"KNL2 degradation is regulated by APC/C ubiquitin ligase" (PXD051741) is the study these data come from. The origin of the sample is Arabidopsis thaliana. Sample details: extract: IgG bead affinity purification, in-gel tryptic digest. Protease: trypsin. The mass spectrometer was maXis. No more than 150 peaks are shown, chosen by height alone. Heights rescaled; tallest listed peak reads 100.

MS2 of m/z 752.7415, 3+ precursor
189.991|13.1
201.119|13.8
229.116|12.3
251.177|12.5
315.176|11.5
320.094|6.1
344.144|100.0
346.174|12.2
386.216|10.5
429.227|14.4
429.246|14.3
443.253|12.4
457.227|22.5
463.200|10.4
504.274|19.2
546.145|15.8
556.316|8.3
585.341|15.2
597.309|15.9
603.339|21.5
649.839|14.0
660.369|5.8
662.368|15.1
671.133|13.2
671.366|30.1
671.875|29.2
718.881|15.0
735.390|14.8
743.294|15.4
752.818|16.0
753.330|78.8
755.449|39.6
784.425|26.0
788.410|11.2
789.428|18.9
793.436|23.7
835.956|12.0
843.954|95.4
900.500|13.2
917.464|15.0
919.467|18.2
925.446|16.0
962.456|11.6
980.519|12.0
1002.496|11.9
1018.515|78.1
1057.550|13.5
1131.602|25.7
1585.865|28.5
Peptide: DIDIITPFPLLTENAVESLR [near certain]
Mass error: -1.0 ppm; Matched intensity: 54%; Bond coverage: 11 of 19; Observed mass: 2255.203 Da; Order not fixed by the main ion series: D1-I2, P7-L10, N14-A15, E17-R20
Fragment matches:
344.14: b3
843.95: y15²⁺
1018.52: y9
671.37: b6
1585.87: y14
784.43: y14-H2O²⁺
1131.60: y10
793.44: y14²⁺
457.23: b4
603.34: y5
504.27: y4
585.34: y5-H2O
662.37: y12-H2O²⁺
917.46: y8
201.12: a2
900.50: y16²⁺
229.12: b2
346.17: int. TPF
788.41: y7